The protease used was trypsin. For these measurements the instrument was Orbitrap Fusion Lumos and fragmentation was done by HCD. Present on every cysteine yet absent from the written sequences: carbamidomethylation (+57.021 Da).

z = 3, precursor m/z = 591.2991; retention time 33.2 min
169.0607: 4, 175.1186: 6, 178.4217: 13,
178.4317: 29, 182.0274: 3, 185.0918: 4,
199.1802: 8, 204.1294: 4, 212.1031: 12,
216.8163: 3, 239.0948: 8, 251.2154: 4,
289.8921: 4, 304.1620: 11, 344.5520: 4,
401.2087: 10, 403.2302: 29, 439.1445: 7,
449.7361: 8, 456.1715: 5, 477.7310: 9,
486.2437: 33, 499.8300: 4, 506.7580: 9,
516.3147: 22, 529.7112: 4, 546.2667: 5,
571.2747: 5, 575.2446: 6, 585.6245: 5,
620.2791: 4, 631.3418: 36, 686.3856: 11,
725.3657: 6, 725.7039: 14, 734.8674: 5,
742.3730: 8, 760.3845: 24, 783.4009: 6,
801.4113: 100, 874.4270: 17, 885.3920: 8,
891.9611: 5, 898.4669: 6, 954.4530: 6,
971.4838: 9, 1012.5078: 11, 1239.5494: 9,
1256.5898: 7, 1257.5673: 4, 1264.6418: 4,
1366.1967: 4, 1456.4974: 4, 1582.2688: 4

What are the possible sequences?
IIRSSEDPNEDIVER
Assignment confidence: high
Alternative assignments: none in contention

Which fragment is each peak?
175.12 y_1 | 199.18 a_2 | 212.10 PN internal | 304.16 y_2 | 401.21 b_7^2 | 403.23 y_3 | 449.74 b_8^2 | 456.17 EDPN internal | 477.73 y_8-NH3^2 | 486.24 y_8^2 | 506.76 b_9^2 | 516.31 y_4 | 571.27 b_10^2 | 585.62 precursor-NH3^3 | 620.28 b_11-NH3^2 | 631.34 y_5 | 686.39 b_6 | 734.87 b_13^2 | 742.37 y_6-H2O | 760.38 y_6 | 783.40 b_7-H2O | 801.41 b_7 | 874.43 y_7 | 898.47 b_8 | 954.45 y_8-NH3 | 971.48 y_8 | 1012.51 b_9 | 1239.55 b_11-NH3

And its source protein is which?
Immunoglobulin J chain (JCHAIN, P01591), residues 44 to 58.

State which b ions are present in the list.
b6, b7, b8, b9, b10 and b13.

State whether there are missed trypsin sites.
1 altogether: after R3.

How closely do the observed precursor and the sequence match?
Calc. m/z 591.2989, error +0.4 ppm.